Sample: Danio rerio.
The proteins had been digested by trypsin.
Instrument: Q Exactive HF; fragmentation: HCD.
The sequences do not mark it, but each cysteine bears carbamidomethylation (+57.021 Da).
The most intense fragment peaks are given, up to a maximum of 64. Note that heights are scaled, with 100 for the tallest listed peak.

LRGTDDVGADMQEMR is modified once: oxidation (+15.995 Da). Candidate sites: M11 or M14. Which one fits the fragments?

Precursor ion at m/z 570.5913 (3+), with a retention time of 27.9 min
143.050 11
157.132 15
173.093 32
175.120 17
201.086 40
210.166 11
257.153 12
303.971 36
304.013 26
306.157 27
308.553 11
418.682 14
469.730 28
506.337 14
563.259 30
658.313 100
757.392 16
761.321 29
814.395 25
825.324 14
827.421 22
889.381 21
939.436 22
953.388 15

LRGTDDVGADM(+15.99)QEMR, with M11 as the site. The evidence from y2 at 306.157 and y4 at 563.259 fits M11 and not M14.

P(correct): 0.95
Peaks accounted for:
y1: 175.120
y2: 306.157
y4: 563.259
b6: 658.313
b7: 757.392
y6-CH4SO: 761.321
b8: 814.395
y6: 825.324
y8-CH4SO: 889.381
y8: 953.388